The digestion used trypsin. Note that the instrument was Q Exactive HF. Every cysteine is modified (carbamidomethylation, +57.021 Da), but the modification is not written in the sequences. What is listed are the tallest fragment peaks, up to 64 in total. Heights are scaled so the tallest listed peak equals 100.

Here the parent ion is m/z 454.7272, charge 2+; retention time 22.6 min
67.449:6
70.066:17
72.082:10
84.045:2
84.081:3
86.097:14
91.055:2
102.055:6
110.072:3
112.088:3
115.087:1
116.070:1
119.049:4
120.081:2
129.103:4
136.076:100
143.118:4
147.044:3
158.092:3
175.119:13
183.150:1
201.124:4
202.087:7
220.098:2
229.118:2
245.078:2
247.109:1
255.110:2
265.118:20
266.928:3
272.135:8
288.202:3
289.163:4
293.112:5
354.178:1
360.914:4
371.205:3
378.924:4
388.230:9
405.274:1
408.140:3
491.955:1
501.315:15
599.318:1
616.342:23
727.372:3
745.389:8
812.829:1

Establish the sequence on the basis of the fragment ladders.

The precursor ion at m/z 454.7272 carries charge 2+, so its neutral mass is 907.440 Da.

Starting from water plus a proton (19.018), the y series reads from the C-terminus:
y1 175.119: +156.101 = R
y2 289.163: +114.044 = N
y3 388.230: +99.067 = V
y4 501.315: +113.085 = L/I
y5 616.342: +115.027 = D
y6 745.389: +129.047 = E
Remainder from the last y ion to MH+: 163.06 = Y

The b series goes from the N-terminus, and its starting value is a proton (1.007):
b2 293.112: +292.105 = a gap that fits E + Y (order open)
b3 408.140: +115.028 = D

Record: peptide YEDIVNR, matched; mass 907.440 Da, calculated. The ladders do not distinguish L from I.

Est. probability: 99%
Peak assignments: y1 = 175.119; y2 = 289.163; y3 = 388.230; y4 = 501.315; y5 = 616.342; y6 = 745.389; b2 = 293.112; b3 = 408.140; y1-NH3 = 158.092; y2-NH3 = 272.135; y3-NH3 = 371.205; y5-NH3 = 599.318; y6-H2O = 727.372; a2 = 265.118; int DI-CO = 201.124; int DI = 229.118; int ED = 245.078; imm(V) = 72.082; imm(E-H2O) = 84.045; imm(L/I) = 86.097; imm(E) = 102.055; imm(R-NH3) = 112.088; imm(Y) = 136.076